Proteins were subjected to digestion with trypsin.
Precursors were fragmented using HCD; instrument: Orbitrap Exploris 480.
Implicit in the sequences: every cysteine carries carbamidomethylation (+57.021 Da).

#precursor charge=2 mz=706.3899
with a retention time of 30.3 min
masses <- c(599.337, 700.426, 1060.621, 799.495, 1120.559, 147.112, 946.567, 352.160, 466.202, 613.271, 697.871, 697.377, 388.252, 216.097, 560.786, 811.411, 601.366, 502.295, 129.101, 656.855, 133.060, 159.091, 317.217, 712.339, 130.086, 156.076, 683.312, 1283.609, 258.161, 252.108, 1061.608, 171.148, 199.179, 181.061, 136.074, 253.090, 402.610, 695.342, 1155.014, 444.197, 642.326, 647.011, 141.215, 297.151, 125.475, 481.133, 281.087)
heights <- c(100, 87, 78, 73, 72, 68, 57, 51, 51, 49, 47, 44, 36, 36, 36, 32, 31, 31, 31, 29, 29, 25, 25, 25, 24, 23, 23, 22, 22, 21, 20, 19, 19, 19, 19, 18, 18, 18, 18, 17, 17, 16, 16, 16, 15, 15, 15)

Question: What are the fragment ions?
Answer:
147.112 y1 +K
317.217 y3 +GL
388.252 y4 +A
502.295 y5 +N
601.366 y6 +V
700.426 y7 +V
799.495 y8 +V
946.567 y9 +F
1060.621 y10 +N
599.337 y11(2+) +H
656.855 y12(2+) +D
352.160 b3 +VDH
466.202 b4 +N
613.271 b5 +F
712.339 b6 +V
811.411 b7 +V
129.101 y1-18
130.086 y1-17
697.377 parent-18(2+)
697.871 parent-17(2+)
252.108 internal HN
253.090 internal DH

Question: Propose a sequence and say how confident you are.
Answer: VDHNFVVVNAGLK (secure, 99%)

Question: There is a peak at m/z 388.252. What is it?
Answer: The peak at m/z 388.252 belongs to y4, i.e. the last 4 residues (AGLK), charge 1+.

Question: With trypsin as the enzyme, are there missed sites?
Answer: No site was missed.

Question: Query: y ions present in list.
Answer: y1, y3, y4, y5, y6, y7, y8, y9, y10, y11 and y12.

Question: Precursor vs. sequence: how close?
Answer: m/z calculated: 706.3883. Resulting error: +2.3 ppm.